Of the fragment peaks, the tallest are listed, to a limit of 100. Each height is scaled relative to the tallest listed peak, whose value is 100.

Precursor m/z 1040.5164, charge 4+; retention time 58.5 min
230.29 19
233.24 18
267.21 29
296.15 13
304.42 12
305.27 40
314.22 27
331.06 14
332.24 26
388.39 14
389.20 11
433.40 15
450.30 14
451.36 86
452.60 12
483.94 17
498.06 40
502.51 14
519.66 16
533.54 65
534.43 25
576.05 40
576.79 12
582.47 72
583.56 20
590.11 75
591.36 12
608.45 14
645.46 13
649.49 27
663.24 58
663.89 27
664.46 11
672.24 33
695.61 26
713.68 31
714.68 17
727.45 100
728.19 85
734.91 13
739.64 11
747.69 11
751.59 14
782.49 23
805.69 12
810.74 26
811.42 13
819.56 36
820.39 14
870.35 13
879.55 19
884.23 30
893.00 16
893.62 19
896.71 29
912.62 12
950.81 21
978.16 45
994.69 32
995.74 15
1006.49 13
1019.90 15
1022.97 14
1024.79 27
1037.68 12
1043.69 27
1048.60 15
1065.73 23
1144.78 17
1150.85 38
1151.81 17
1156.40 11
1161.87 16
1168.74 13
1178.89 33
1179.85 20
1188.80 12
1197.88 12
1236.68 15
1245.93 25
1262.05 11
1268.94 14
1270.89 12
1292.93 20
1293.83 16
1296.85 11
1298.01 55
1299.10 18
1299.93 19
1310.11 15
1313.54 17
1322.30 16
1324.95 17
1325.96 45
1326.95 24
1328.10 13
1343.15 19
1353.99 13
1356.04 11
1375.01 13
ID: [+304.2071]-FRC[+57.0215]PEALFQPSFLGM[+15.9949]ESC[+57.0215]GIHETTFNSIMK[+304.2071] - 0.99
Chemical formula: C172[13C]14H286N42[15N]4O53S4 | Intensity explained: 43% | Neutral mass: 4158.036 Da | Stretches of unproven order: F1-R2, C3-E5, P10-S11, F12-G14, M15-I20
Peak annotations: b4++ or y1-H2O (433.40); y1 (451.36); b5++ (498.06); b6++ (533.54); y2 (582.47); y2 iso1 (583.56); b7++ (590.11); b2 (608.45); y3 (695.61); b9++ (727.45); b3-NH3 (751.59); y4 (782.49); b11++ (819.56); y5 (896.71); b14++ (978.16); b5 (994.69); b5 iso1 (995.74); y6 (1043.69); b6 (1065.73); y7 (1144.78); b17-H2O++ or a7 (1150.85); b7 (1178.89); b7 iso1 (1179.85); y8 (1245.93); y19++ (1262.05); b20++ (1324.95); b8 (1325.96); b8 iso1 (1326.95); y21++ (1353.99); y9 (1375.01)

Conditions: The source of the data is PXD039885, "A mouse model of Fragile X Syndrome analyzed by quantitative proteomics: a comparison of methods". Taxon: Mus musculus. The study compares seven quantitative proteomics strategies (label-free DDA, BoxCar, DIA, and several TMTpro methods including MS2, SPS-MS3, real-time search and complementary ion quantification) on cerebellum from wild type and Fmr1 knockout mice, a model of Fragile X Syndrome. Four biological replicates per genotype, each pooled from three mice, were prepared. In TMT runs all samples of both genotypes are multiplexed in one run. The sample: material: cerebellum; tmt mix: wild type and Fmr1 knockout. For digestion, trypsin was used. Mass spectrometer Orbitrap Eclipse, fragmentation HCD. Expect fragment mass errors of up to 0.5 m/z.